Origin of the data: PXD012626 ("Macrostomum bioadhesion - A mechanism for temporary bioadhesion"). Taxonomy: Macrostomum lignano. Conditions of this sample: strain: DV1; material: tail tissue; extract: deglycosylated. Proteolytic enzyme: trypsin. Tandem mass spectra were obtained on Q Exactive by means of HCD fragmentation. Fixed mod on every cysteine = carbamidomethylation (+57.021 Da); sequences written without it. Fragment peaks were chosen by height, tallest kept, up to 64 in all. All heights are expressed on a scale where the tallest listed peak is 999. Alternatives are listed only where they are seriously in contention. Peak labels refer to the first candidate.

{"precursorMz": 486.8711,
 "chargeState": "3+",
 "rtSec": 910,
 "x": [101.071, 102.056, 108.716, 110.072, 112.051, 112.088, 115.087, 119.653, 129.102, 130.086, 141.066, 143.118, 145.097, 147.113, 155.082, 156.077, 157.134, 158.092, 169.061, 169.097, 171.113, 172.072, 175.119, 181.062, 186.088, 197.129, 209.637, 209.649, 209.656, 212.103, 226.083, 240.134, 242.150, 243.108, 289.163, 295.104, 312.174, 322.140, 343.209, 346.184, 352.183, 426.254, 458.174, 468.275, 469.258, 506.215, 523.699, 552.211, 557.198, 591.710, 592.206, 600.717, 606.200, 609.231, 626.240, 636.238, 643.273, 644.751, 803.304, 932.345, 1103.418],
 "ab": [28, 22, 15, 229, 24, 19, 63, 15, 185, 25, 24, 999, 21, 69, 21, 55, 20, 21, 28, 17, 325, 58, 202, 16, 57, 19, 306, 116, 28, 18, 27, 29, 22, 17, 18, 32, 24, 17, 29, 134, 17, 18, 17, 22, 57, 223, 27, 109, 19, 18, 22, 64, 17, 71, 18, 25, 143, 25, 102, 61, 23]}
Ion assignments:
y1: 175.12
y2: 289.16
y3: 346.18
y4: 506.22
y5: 643.27
y5++: 322.14
y6: 803.30
y7: 932.35
y8++: 523.70
y9: 1103.42
y9++: 552.21
y10++: 609.23
y11++: 644.75
b2: 171.11
b3: 242.15
y1-NH3: 158.09
y10-NH3++: 600.72
y11-NH3++: 636.24
a2: 143.12
internal-NG: 172.07
internal-AN: 186.09
internal-ANG: 243.11
E immonium: 102.06
H immonium: 110.07
R-NH3 immonium: 112.09
Proposed sequence: GLANGNECHCGNR
Confidence: 99%
Modified residues: only the fixed ones
Calculated mass: 1457.5888 Da
Error: +1.8 ppm
Matched intensity: 67%
Bonds covered: 11 of 12
Order taken from the database: G1-L2